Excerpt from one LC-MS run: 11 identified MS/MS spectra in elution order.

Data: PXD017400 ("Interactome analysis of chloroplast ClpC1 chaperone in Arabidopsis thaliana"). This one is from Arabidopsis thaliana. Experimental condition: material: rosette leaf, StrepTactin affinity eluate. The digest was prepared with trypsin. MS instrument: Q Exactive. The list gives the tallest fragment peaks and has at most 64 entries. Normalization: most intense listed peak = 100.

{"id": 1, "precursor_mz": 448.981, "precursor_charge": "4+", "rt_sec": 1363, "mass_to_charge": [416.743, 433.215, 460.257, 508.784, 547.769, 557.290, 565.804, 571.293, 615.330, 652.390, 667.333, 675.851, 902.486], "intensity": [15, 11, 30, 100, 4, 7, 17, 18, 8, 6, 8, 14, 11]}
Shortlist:
1. VVDEGYNPSYGARPLR | 90%
Precursor neutral mass: 1791.895 Da
Fragment assignments: 416.743 y7++ | 460.257 y8++ | 508.784 y9++ | 557.290 y10-NH3++ | 565.804 y10++ | 652.390 y6-NH3 | 667.333 y12-NH3++ | 675.851 y12++ | 902.486 y8-NH3

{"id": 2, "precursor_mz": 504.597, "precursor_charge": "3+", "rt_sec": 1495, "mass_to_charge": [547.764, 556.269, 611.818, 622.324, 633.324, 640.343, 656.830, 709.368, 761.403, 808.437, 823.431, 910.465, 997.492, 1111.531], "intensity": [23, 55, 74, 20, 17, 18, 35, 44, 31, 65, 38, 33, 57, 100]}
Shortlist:
1. SLSLNSSDYIEKR | 90%
Precursor neutral mass: 1510.769 Da
Fragment assignments: 547.764 y9-NH3++ | 556.269 y9++ | 823.431 y6 | 910.465 y7 | 997.492 y8 | 1111.531 y9

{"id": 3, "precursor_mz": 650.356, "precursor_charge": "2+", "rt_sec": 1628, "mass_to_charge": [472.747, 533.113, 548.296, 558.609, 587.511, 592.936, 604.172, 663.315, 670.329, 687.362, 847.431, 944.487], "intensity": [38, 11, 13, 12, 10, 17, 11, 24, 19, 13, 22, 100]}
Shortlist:
1. IIEPAIDC[Carbamidomethyl]IQK | 90%
Precursor neutral mass: 1298.697 Da
Fragment assignments: 472.747 y8++ | 548.296 y4 | 663.315 y5 | 847.431 y7 | 944.487 y8

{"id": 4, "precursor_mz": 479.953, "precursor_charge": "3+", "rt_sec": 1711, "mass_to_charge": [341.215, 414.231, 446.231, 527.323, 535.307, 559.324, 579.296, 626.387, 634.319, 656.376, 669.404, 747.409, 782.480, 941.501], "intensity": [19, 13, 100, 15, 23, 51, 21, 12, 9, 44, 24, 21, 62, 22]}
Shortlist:
1. GVVLKGDLPIGVDR | 90%
Precursor neutral mass: 1436.837 Da
Fragment assignments: 535.307 y10++ | 559.324 y5 | 656.376 y6 | 669.404 b7 | 782.480 b8 | 941.501 y9

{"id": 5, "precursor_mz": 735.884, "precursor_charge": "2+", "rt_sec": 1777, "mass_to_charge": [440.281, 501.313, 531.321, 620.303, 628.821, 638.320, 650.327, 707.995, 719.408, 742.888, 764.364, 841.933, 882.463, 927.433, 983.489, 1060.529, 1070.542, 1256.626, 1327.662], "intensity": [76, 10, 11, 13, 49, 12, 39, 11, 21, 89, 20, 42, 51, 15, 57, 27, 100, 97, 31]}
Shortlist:
1. TLWSTYTSIKDR | 90%
Precursor neutral mass: 1469.753 Da
Fragment assignments: 531.321 y4 | 620.303 y10-NH3++ | 628.821 y10++ | 719.408 y6 | 882.463 y7 | 1070.542 y9 | 1256.626 y10

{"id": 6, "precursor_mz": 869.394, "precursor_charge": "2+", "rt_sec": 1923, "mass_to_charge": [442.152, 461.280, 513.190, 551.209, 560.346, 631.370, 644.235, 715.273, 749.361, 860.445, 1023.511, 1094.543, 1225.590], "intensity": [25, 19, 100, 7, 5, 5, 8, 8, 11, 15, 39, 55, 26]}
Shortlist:
1. [Gln->pyro-Glu]-QSENAMAYDNAVSAVGK | 99%
Precursor neutral mass: 1736.773 Da
Fragment assignments: 442.152 b4 | 461.280 y5 | 513.190 b5 | 560.346 y6 | 631.370 y7 | 644.235 b6 | 715.273 b7 | 860.445 y9 | 1023.511 y10 | 1094.543 y11 | 1225.590 y12

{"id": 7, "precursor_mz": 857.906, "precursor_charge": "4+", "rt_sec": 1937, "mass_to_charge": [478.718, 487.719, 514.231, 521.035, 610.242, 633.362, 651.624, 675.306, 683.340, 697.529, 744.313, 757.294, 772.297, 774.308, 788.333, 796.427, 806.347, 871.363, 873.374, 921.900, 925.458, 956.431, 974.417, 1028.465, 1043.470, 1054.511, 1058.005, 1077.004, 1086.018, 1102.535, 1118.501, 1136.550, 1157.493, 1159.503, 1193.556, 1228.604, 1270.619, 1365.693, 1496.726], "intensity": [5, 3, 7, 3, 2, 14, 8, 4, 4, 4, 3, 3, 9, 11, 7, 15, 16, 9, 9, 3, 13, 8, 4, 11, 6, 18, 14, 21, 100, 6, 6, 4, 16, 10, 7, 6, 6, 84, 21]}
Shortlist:
1. MVGENNEVTANVGGGSSSNKMPTLEEYGTNLTK | 90%
Precursor neutral mass: 3427.595 Da
Fragment assignments: 633.362 y6 | 683.340 y12++ | 757.294 b7-NH3 | 774.308 b7 | 796.427 y7 | 873.374 b8 | 925.458 y8 | 956.431 b9-H2O | 974.417 b9 | 1054.511 y9 | 1077.004 y21-H2O++ | 1086.018 y21++ | 1159.503 b11 | 1365.693 y12 | 1496.726 y13

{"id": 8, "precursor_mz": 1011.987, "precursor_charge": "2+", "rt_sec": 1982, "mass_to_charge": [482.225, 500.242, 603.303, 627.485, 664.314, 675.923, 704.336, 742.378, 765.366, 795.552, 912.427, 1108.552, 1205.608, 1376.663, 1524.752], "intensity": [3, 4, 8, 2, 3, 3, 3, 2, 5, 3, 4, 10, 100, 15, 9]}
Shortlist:
1. EIEQFGNPPVFTAEDTTK | 90%
Precursor neutral mass: 2021.959 Da
Fragment assignments: 482.225 b4-H2O | 500.242 b4 | 603.303 y11++ | 664.314 y6 | 704.336 b6 | 765.366 y7 | 912.427 y8 | 1108.552 y10 | 1205.608 y11 | 1376.663 y13

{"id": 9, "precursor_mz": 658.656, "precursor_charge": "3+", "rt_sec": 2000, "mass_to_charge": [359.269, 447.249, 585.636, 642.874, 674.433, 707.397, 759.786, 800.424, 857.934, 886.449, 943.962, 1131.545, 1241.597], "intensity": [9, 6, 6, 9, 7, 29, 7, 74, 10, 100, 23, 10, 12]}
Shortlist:
1. SDGDGEEERPVEALMVLK | 90%
Precursor neutral mass: 1972.946 Da
Fragment assignments: 359.269 y3 | 642.874 y11++ | 674.433 y6 | 707.397 y12++ | 800.424 y14++ | 857.934 y15++ | 886.449 y16++ | 943.962 y17++

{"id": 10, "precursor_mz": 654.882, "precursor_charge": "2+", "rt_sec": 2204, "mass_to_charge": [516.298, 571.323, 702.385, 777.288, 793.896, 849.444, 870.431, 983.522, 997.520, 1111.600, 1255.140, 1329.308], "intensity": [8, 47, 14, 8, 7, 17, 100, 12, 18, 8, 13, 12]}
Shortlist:
1. VLLLPSDPLDAR | 90%
Precursor neutral mass: 1307.749 Da
Fragment assignments: 571.323 y5 | 870.431 y8 | 983.522 y9

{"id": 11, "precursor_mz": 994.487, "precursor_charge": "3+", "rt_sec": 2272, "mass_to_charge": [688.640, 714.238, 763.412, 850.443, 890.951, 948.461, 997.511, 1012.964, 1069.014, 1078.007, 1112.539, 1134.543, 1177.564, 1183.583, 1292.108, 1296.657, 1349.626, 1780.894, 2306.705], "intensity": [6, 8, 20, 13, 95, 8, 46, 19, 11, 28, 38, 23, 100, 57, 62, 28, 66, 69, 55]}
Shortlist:
1. VALDTQSLEEDPDSGKLADFSPLTNYR | 90%
Precursor neutral mass: 2980.439 Da
Fragment assignments: 763.412 y6 | 850.443 y7 | 890.951 y16++ | 948.461 y17++ | 997.511 y8 | 1112.539 y9 | 1177.564 y21++ | 1183.583 y10 | 1292.108 y23++ | 1296.657 y11 | 1349.626 y24++ | 1780.894 y16